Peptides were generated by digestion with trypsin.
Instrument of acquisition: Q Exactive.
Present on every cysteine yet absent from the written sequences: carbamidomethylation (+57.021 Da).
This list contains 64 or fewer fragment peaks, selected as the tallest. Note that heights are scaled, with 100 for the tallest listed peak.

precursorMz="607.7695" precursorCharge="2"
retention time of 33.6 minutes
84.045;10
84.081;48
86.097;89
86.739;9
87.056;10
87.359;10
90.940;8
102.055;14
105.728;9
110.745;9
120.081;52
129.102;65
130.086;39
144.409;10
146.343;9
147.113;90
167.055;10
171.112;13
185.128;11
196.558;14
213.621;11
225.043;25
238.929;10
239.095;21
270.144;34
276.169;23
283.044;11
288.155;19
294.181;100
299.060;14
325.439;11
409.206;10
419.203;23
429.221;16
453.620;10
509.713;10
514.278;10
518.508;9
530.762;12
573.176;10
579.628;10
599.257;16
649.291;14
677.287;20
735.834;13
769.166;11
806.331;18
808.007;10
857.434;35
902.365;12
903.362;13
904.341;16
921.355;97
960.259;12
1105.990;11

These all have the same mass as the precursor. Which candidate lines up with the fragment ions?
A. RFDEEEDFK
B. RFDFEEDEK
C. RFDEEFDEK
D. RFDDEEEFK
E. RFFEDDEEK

Answer: A, RFDEEEDFK.

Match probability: 0.99
Ions assigned: immonium E-H2O = 84.045 | immonium K-NH3 = 84.081 | immonium E = 102.055 | immonium F = 120.081 | y1-H2O+ = 129.102 | y1-NH3+ = 130.086 | y1+ = 147.113 | y2-H2O+ = 276.169 | y2+ = 294.181 | y3+ = 409.206 | b3+ = 419.203 | parent-NH3++ = 599.257 | a5+ = 649.291 | b5+ = 677.287 | b6+ = 806.331 | b7+ = 921.355